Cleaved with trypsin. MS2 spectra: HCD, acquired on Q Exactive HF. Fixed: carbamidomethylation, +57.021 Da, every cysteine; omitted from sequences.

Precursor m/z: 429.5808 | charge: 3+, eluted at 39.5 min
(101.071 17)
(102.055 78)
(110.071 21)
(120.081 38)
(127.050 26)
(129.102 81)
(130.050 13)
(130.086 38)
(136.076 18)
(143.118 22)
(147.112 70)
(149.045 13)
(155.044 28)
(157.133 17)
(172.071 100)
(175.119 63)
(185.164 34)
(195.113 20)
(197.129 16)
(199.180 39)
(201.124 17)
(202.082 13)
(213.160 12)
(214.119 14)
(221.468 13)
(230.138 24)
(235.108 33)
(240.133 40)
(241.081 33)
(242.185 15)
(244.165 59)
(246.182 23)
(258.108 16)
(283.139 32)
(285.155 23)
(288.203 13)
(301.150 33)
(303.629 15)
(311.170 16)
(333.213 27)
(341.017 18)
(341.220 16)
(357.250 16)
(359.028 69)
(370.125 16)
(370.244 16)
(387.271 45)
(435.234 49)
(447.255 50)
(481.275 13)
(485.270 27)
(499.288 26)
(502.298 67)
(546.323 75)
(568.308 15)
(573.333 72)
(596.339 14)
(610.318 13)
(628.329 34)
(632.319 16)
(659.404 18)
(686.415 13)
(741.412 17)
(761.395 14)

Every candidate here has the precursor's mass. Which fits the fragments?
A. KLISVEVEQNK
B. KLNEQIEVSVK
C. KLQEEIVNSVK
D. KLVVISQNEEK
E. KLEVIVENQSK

Answer: C
Totals of matched b and y ions: 3 for A, 5 for B, 11 for C, 2 for D and 2 for E.

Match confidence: very strong
Identified fragments: 101.071: Imm-Q, 102.055: Imm-E, 129.102: y(1)-H2O, 130.086: y(1)-NH3, 147.112: y(1), 242.185: b(2), 246.182: y(2), 283.139: int. VNS-H2O, 301.150: int. VNS, 333.213: y(3), 370.244: b(3), 447.255: y(4), 481.275: b(4)-H2O, 499.288: b(4), 546.323: y(5), 610.318: b(5)-H2O, 628.329: b(5), 659.404: y(6), 741.412: b(6)